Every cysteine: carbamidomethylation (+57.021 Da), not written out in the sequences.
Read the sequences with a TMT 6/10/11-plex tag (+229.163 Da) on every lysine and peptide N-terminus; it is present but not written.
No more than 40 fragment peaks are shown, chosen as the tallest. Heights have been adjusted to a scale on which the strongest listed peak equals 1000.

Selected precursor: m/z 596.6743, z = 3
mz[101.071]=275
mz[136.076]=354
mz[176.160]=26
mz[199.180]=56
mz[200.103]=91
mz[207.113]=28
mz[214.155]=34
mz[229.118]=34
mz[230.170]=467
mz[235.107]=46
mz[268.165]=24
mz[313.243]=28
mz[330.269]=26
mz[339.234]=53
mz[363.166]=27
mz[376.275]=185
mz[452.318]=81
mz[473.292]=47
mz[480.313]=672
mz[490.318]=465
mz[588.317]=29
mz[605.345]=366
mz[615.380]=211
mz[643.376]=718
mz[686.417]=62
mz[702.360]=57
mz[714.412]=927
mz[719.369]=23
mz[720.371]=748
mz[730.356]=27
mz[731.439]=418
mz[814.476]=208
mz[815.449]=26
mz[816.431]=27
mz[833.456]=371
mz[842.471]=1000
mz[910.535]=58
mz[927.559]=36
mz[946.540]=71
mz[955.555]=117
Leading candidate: HIYAQIIDDNK
Confidence: 0.99
Mods: only the fixed ones
Matched intensity: 92%
Backbone bonds with an ion: 9 of 10
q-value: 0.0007
Organism: Staphylococcus aureus
Observed mass: 1787.001 Da
Residues whose order the peaks leave open: H1-I2
Identified fragments: 376.28 (y1), 490.32 (y2), 605.35 (y3), 720.37 (y4), 833.46 (y5), 946.54 (y6), 480.31 (b2), 643.38 (b3), 714.41 (b4), 842.47 (b5), 955.56 (b6), 473.29 (y2-NH3), 588.32 (y3-NH3), 702.36 (y4-H2O), 815.45 (y5-H2O), 816.43 (y5-NH3), 339.23 (a1), 452.32 (a2), 615.38 (a3), 686.42 (a4), 814.48 (a5), 927.56 (a6), 200.10 (internal AQ), 207.11 (internal YA-CO), 229.12 (internal ID), 235.11 (internal YA), 363.17 (internal YAQ), 101.07 (immonium Q), 136.08 (immonium Y), 230.17 (cleaved tag)

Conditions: The specimen is from Staphylococcus aureus. Recorded for this sample: tmt mix: ticagrelor doses and temperatures (2D thermal proteome profiling). Protein cleavage by trypsin. Instrument | Q Exactive.